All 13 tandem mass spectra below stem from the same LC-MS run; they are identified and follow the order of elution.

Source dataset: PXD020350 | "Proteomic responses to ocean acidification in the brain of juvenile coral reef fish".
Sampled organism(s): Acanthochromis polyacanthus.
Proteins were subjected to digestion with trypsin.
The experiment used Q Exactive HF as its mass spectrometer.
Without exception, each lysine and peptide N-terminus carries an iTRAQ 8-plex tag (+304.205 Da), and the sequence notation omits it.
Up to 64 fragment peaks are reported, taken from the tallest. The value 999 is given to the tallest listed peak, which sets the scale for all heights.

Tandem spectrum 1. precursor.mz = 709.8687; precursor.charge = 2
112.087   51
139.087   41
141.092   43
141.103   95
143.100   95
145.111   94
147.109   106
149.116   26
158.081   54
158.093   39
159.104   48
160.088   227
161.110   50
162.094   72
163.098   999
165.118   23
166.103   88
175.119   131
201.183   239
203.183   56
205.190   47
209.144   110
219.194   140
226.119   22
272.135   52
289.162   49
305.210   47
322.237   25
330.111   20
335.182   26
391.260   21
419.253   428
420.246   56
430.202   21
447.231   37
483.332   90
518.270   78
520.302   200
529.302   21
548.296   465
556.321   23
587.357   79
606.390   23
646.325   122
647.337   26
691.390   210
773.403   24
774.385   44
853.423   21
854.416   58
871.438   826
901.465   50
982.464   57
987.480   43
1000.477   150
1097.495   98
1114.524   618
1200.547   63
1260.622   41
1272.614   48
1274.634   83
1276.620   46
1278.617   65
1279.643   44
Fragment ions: 175.119 y1 +R | 289.162 y3 +GG | 447.231 y5 +GT | 518.270 y6 +A | 646.325 y8 +GA | 774.385 y9 +Q | 871.438 y10 +P | 1000.477 y11 +E | 419.253 b1 +N | 548.296 b2 +E | 773.403 b4 +PQ | 901.465 b6 +GA | 158.093 y1-NH3 | 272.135 y3-NH3 | 430.202 y5-NH3 | 853.423 y10-H2O | 854.416 y10-NH3 | 982.464 y11-H2O | 391.260 a1 | 520.302 a2 | 112.087 Imm-R-NH3 | 305.210 whole tag
Peptide: NEPQGAAGTGGR (secure)
PTMs: only the fixed ones; Precursor error: +0.8 ppm

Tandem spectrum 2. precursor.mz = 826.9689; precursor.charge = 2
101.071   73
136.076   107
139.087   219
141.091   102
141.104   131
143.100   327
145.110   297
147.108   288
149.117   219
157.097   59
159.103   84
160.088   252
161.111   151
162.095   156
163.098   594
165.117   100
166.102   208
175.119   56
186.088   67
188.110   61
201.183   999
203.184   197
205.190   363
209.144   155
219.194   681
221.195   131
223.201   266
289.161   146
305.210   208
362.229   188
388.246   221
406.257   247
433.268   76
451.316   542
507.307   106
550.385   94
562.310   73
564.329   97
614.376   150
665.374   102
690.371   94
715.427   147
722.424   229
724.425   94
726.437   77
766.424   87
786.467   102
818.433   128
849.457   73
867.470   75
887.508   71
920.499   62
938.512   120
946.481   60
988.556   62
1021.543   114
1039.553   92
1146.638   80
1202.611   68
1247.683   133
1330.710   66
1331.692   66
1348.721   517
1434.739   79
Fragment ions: 451.316 y1 +K | 614.376 y2 +Y | 715.427 y3 +T | 786.467 y4 +A | 887.508 y5 +T | 988.556 y6 +T | 1146.638 y8 +GT | 1247.683 y9 +T | 406.257 b1 +T | 507.307 b2 +T | 564.329 b3 +G | 665.374 b4 +T | 766.424 b5 +T | 867.470 b6 +T | 938.512 b7 +A | 1039.553 b8 +T | 1202.611 b9 +Y | 849.457 b6-H2O | 920.499 b7-H2O | 1021.543 b8-H2O | 136.076 Imm-Y | 305.210 whole tag
Peptide: TTGTTTATYK (secure)
PTMs: only the fixed ones; Precursor error: -0.6 ppm
Likely interfering peptide: GAEQQQGQEASGQAEQVK (3+), giving 433.268 b2 | 550.385 y2 | 562.310 b3 | 690.371 b4 | 818.433 b5 | 946.481 b6

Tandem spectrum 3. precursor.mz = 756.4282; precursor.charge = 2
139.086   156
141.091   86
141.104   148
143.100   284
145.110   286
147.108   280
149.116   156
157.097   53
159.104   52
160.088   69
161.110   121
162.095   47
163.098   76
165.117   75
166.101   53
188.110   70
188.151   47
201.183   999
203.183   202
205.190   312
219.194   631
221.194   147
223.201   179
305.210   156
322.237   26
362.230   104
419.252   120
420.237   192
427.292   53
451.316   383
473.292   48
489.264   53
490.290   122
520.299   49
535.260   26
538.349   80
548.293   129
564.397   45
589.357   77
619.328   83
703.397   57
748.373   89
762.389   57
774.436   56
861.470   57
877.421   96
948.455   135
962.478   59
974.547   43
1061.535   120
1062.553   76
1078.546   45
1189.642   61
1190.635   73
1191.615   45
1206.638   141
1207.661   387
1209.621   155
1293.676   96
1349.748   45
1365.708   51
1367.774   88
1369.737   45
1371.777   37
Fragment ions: 451.316 y1 +K | 564.397 y2 +I | 419.252 b1 +N | 548.293 b2 +E | 619.328 b3 +A | 748.373 b4 +E | 877.421 b5 +E | 948.455 b6 +A | 1061.535 b7 +I | 520.299 a2 | 305.210 whole tag
Peptide: NEAEEAIK (probable)
PTMs: only the fixed ones; Precursor error: -2.2 ppm

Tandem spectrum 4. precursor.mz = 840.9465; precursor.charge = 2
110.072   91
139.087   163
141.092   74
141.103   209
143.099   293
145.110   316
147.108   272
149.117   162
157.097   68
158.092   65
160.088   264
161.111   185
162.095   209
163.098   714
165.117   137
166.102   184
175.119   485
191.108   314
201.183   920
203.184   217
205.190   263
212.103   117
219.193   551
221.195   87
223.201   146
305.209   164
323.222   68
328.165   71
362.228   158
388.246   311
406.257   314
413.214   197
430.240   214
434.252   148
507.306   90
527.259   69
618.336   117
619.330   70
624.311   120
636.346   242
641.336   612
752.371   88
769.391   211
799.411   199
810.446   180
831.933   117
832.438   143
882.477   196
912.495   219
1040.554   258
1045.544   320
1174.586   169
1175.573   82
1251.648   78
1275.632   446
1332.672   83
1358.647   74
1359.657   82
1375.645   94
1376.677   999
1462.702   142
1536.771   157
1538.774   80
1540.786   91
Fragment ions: 175.119 y1 +R | 430.240 y4 +PAS | 641.336 y6 +PN | 769.391 y7 +Q | 882.477 y8 +L | 1045.544 y9 +Y | 1174.586 y10 +E | 1275.632 y11 +T | 406.257 b1 +T | 507.306 b2 +T | 636.346 b3 +E | 799.411 b4 +Y | 912.495 b5 +L | 1040.554 b6 +Q | 1251.648 b8 +PN | 158.092 y1-NH3 | 413.214 y4-NH3 | 527.259 y5-NH3 | 624.311 y6-NH3 | 752.371 y7-NH3 | 618.336 b3-H2O | 831.933 precursor-H2O++ | 832.438 precursor-NH3++
Peptide: TTEYLQPNPASR (secure)
PTMs: only the fixed ones; Precursor error: -0.1 ppm

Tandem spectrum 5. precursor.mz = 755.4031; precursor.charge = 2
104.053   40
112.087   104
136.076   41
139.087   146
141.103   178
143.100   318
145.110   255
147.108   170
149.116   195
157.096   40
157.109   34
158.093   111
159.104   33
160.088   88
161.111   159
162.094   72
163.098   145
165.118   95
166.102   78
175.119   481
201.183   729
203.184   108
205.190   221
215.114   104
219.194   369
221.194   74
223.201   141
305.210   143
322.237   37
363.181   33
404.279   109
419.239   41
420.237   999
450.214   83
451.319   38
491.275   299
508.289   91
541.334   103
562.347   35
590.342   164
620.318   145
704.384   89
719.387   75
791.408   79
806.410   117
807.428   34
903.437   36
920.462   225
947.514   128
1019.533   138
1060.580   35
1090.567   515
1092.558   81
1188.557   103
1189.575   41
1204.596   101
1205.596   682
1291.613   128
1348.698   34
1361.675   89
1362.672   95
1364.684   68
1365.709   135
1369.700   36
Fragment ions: 175.119 y1 +R | 363.181 y3 +MG | 450.214 y4 +S | 620.318 y6 +GL | 719.387 y7 +V | 806.410 y8 +S | 920.462 y9 +N | 1019.533 y10 +V | 1090.567 y11 +A | 420.237 b1 +D | 491.275 b2 +A | 590.342 b3 +V | 704.384 b4 +N | 791.408 b5 +S | 947.514 b7 +VG | 1060.580 b8 +L | 157.109 y1-H2O | 158.093 y1-NH3 | 215.114 y2-NH3 | 903.437 y9-NH3 | 562.347 a3 | 104.053 Imm-M | 112.087 Imm-R-NH3 | 305.210 whole tag
Peptide: DAVNSVGLSMGR (secure)
PTMs: only the fixed ones; Precursor error: -0.5 ppm

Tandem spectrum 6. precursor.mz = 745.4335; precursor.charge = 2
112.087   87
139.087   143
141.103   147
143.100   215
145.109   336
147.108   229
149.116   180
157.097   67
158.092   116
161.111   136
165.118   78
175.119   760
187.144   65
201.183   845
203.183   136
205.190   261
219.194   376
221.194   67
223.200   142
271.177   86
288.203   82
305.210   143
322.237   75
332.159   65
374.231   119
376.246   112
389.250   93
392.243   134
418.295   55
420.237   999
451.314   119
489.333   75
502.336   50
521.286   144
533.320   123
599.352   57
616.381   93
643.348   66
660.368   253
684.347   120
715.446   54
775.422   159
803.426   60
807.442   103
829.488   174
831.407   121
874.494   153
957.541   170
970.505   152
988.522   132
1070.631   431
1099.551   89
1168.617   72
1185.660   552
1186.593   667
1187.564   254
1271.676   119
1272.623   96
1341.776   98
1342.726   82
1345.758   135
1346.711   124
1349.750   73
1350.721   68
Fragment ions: 175.119 y1 +R | 288.203 y2 +L | 389.250 y3 +T | 502.336 y4 +I | 616.381 y5 +N | 715.446 y6 +V | 829.488 y7 +N | 957.541 y8 +Q | 1070.631 y9 +L | 420.237 b1 +D | 533.320 b2 +L | 775.422 b4 +QN | 874.494 b5 +V | 988.522 b6 +N | 158.092 y1-NH3 | 271.177 y2-NH3 | 599.352 y5-NH3 | 1185.660 b8-NH3 | 392.243 a1 | 112.087 Imm-R-NH3 | 305.210 whole tag
Peptide: DLQNVNITLR (secure)
PTMs: only the fixed ones; Precursor error: -2.8 ppm

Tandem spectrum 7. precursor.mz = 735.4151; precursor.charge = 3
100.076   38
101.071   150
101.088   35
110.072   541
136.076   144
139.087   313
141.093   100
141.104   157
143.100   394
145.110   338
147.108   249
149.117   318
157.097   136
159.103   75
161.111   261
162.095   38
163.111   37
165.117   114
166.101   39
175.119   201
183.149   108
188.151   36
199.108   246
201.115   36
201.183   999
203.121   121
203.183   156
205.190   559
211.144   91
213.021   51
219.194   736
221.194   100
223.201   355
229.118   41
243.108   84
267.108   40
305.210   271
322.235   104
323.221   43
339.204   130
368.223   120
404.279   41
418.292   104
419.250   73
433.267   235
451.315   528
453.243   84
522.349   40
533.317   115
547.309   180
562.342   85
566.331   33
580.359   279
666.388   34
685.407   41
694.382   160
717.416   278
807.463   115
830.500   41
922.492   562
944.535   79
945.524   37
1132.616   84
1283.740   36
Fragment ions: 451.315 y1 +K | 580.359 y2 +E | 717.416 y3 +H | 830.500 y4 +L | 944.535 y5 +N | 433.267 b1 +Q | 547.309 b2 +N | 694.382 b3 +F | 807.463 b4 +I | 922.492 b5 +D | 1132.616 b7 +PL | 562.342 y2-H2O | 666.388 a3 | 453.243 internal PLQN | 101.071 Imm-Q | 110.072 Imm-H | 305.210 whole tag
Peptide: QNFIDPLQNLHEK (secure)
PTMs: only the fixed ones; Precursor error: +1.1 ppm

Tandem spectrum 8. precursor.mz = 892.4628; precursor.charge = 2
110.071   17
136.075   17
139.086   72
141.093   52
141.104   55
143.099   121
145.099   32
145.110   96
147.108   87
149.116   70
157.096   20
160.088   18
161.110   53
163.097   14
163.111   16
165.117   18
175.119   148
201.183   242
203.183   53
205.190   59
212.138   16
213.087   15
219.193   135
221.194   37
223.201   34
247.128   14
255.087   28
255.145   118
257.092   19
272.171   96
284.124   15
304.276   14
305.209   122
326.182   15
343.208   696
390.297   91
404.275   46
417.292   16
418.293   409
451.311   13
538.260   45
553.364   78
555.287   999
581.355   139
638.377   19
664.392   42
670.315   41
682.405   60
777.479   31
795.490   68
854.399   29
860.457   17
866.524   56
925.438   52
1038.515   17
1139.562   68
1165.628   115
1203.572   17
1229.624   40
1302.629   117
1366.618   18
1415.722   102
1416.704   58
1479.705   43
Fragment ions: 175.119 y1 +R | 272.171 y2 +P | 343.208 y3 +A | 555.287 y5 +PD | 670.315 y6 +D | 1203.572 y11 | 1366.618 y12 +Y | 418.293 b1 +L | 581.355 b2 +Y | 682.405 b3 +T | 795.490 b4 +L | 866.524 b5 +A | 1229.624 b8 +M[Oxidation]TD | 255.145 y2-NH3 | 326.182 y3-NH3 | 538.260 y5-NH3 | 854.399 y8-CH4SO | 925.438 y9-CH4SO | 1038.515 y10-CH4SO | 1139.562 y11-CH4SO | 1302.629 y12-CH4SO | 664.392 b3-H2O | 777.479 b4-H2O | 390.297 a1 | 553.364 a2 | 860.457 precursor-CH4SO++ | 213.087 internal DP | 284.124 internal PDA | 136.075 Imm-Y
Peptide: LYTLAM[Oxidation]TDPDAPR (secure)
PTMs: oxidation on M6; Precursor error: -1.0 ppm

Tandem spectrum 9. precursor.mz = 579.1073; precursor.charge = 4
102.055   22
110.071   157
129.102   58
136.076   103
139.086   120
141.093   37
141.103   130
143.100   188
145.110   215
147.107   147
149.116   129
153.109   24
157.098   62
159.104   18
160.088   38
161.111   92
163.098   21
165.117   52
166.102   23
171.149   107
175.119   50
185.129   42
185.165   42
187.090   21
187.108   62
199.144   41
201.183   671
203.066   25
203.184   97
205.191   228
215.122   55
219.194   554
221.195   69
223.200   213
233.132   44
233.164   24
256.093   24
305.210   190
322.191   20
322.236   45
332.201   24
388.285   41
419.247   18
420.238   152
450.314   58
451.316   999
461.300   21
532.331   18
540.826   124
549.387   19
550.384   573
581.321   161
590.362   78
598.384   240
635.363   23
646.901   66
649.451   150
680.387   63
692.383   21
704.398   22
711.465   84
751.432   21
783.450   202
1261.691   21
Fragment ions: 451.316 y1 +K | 550.384 y2 +V | 649.451 y3 +V | 420.238 b1 +D | 540.826 b4++ +LKD | 590.362 b5++ +V | 646.901 b6++ +L | 783.450 b9++ +ASD | 305.210 whole tag
Peptide: DLKDVLASDVVVK (secure)
PTMs: only the fixed ones; Precursor error: -3.6 ppm

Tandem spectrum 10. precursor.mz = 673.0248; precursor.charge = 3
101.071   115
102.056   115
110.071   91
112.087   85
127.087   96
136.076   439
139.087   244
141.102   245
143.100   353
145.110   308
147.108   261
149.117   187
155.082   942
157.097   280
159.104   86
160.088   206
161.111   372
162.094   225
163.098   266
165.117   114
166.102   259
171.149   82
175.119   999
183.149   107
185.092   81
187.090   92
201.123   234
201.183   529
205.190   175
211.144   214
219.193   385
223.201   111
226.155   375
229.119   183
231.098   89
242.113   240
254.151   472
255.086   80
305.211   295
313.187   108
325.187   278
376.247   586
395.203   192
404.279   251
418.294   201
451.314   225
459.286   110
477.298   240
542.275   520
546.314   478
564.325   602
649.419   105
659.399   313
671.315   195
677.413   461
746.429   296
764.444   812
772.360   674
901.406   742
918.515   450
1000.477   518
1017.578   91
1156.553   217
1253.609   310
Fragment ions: 175.119 y1 +R | 395.203 y3 +GY | 542.275 y4 +F | 671.315 y5 +E | 772.360 y6 +T | 901.406 y7 +E | 1000.477 y8 +V | 1156.553 y10 +GV | 1253.609 y11 +P | 376.247 b1 +A | 477.298 b2 +T | 564.325 b3 +S | 677.413 b4 +I | 764.444 b5 +S | 918.515 b7 +PG | 1017.578 b8 +V | 459.286 b2-H2O | 546.314 b3-H2O | 659.399 b4-H2O | 746.429 b5-H2O | 649.419 a4 | 127.087 internal PG-CO | 155.082 internal PG | 157.097 internal GV | 185.092 internal SP | 201.123 internal SI | 229.119 internal VE | 231.098 internal ET | 242.113 internal SPG | 254.151 internal PGV | 102.056 Imm-E | 112.087 Imm-R-NH3 | 136.076 Imm-Y | 305.211 whole tag
Peptide: ATSISPGVVETEFGYR (secure)
PTMs: only the fixed ones; Precursor error: +2.7 ppm

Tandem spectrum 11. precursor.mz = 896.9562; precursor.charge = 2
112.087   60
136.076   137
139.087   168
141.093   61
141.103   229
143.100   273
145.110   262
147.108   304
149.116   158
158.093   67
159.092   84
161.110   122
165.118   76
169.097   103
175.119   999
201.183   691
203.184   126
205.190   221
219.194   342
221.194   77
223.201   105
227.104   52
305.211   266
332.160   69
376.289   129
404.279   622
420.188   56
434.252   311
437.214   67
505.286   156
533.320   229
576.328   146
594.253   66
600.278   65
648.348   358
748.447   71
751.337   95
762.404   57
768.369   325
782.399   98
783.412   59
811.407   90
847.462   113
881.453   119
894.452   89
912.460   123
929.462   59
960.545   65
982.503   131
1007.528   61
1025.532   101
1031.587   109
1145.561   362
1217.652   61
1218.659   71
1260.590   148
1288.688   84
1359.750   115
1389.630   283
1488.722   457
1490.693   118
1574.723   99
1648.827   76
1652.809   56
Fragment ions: 175.119 y1 +R | 437.214 y3 +FD | 600.278 y4 +Y | 768.369 y6 +PA | 881.453 y7 +L | 982.503 y8 +T | 1145.561 y9 +Y | 1260.590 y10 +D | 1389.630 y11 +E | 404.279 b1 +V | 533.320 b2 +E | 648.348 b3 +D | 811.407 b4 +Y | 912.460 b5 +T | 1025.532 b6 +L | 158.093 y1-NH3 | 420.188 y3-NH3 | 751.337 y6-NH3 | 894.452 b5-H2O | 1007.528 b6-H2O | 376.289 a1 | 141.103 internal PA-CO | 169.097 internal PA | 332.160 internal PAY | 594.253 internal PAYFD | 112.087 Imm-R-NH3 | 136.076 Imm-Y | 305.211 whole tag
Peptide: VEDYTLPAYFDR (secure)
PTMs: only the fixed ones; Precursor error: -0.4 ppm

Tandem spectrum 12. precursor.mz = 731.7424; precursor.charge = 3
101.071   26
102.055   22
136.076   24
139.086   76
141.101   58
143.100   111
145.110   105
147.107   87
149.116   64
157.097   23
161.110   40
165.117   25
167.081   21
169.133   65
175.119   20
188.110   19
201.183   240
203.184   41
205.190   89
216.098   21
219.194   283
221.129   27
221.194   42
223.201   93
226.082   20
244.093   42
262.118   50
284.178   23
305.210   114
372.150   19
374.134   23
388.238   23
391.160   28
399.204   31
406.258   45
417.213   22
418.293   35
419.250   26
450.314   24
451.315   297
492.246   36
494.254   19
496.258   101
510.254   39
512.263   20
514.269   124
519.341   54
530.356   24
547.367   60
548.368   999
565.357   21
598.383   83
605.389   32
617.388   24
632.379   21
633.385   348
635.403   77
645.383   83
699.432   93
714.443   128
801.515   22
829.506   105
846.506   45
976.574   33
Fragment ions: 451.315 y1 +K | 598.383 y2 +F | 699.432 y3 +T | 846.506 y4 +F | 406.258 b1 +T | 519.341 b2 +L | 633.385 b3 +N | 829.506 b5 +PV | 976.574 b6 +F | 605.389 a3 | 801.515 a5 | 372.150 internal NEQ | 391.160 internal FNE | 101.071 Imm-Q | 102.055 Imm-E | 305.210 whole tag
Peptide: TLNPVFNEQFTFK (secure)
PTMs: only the fixed ones; Precursor error: -1.7 ppm

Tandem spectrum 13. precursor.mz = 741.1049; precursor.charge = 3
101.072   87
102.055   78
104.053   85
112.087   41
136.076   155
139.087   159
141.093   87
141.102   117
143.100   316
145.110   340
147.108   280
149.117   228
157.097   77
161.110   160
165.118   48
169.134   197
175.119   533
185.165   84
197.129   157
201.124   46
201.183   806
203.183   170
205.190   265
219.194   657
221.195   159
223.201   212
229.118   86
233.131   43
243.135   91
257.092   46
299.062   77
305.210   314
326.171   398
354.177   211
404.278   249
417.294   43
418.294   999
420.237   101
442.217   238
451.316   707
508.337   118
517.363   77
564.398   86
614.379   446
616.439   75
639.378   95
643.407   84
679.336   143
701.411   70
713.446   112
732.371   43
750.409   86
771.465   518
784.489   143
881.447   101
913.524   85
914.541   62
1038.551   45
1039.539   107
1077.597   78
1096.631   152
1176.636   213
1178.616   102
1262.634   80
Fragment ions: 451.316 y1 +K | 614.379 y2 +Y | 713.446 y3 +V | 784.489 y4 +A | 913.524 y5 +E | 418.294 b1 +L | 643.407 b4 +PGA | 771.465 b5 +Q | 1096.631 b8 +PVE | 326.171 internal PVE | 354.177 internal PGAQ | 101.072 Imm-Q | 102.055 Imm-E | 136.076 Imm-Y | 305.210 whole tag
Peptide: LPGAQPVEVLEAVYK (secure)
PTMs: only the fixed ones; Precursor error: -2.3 ppm